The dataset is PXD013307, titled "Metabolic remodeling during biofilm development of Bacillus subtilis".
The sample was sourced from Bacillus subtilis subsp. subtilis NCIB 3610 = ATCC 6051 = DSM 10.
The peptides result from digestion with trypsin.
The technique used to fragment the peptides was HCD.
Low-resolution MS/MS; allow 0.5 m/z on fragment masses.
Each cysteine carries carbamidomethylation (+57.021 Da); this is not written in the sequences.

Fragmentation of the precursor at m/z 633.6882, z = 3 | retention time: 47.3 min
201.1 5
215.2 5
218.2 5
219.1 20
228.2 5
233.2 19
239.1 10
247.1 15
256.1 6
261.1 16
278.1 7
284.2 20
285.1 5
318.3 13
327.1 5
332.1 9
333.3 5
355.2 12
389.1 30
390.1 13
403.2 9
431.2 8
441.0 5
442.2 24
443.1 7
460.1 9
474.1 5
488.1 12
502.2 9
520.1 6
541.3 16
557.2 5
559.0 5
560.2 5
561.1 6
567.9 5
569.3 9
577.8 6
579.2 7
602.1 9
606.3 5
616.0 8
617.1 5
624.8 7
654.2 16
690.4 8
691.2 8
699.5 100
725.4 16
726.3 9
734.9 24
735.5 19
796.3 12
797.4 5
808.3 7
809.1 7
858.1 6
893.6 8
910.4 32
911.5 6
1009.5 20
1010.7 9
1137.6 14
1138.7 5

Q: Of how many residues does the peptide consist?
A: Length: 18 residues.

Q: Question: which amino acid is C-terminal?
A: That is lysine (K).

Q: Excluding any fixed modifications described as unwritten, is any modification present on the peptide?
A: Negative.

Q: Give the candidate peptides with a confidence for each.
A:
1) LAVFAPYQVNAALVSHAK, almost certain

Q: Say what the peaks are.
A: 699.5 y13 2+ | 910.4 y9 | 442.2 y4 | 734.9 y14 2+ | 1009.5 y10 | 284.2 b3 | 541.3 y5 | 725.4 y7 | 654.2 y6 | 1137.6 y11 | 355.2 y3 | 796.3 y8 | 726.3 y7 isotope | 403.2 a4 | 1010.7 y10 isotope | 502.2 b5 | 569.3 y11 2+ | 893.6 y17 2+ | 431.2 b4 | 690.4 y13-H2O 2+ | 808.3 y15 2+ | 443.1 y4 isotope | 911.5 y9 isotope | 858.1 y16 2+ | 256.1 a3 | 797.4 y8 isotope | 1138.7 y11 isotope | 218.2 y2 | 201.1 y2-NH3

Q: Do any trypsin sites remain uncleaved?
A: No.

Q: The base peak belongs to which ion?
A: Peak at m/z 699.5, assigned y13 2+: the last 13 residues (PYQVNAALVSHAK), charge 2+.

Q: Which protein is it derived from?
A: Ornithine carbamoyltransferase (argF, P18186), residues 245 to 262.

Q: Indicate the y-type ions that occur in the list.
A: y2, y3, y4, y5, y6, y7, y8, y9, y10, y11, y13, y14, y15, y16 and y17.